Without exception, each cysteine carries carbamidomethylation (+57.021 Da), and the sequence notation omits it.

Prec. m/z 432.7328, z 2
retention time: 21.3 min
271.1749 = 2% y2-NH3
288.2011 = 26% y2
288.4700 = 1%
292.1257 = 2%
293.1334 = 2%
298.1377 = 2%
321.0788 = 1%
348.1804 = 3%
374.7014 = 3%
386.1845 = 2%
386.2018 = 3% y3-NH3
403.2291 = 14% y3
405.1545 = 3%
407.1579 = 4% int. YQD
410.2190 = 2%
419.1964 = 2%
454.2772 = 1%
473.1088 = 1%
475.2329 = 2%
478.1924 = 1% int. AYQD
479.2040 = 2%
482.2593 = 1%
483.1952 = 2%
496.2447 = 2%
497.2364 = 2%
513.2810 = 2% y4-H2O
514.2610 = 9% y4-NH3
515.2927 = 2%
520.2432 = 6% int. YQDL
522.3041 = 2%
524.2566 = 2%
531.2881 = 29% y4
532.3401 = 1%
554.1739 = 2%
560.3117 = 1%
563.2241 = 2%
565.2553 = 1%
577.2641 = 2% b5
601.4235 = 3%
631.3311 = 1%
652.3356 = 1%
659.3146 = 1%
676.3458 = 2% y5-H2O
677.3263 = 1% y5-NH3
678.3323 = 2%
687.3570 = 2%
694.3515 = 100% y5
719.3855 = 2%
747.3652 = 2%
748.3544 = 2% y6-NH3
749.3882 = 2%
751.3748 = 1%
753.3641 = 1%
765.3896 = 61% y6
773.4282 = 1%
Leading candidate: VAYQDLR
Conf.: almost certain, 99%
Monoisotopic mass: 863.4501 Da | Mass error: +1.1 ppm | Backbone bonds with an ion: 5 of 6 | From protein: Outer membrane insertion C-terminal signal (SAMN05444388_101865, A0A1M5HI02) | Protein's organism: Flavobacterium johnsoniae | Neutral mass: 863.451 Da | Residues the ladder does not order: L6-R7

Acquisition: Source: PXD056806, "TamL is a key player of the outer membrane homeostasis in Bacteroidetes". Sample species: Flavobacterium johnsoniae. Sample conditions: medium: CYE medium. Peptides were produced with trypsin as the protease. MS used: timsTOF Pro.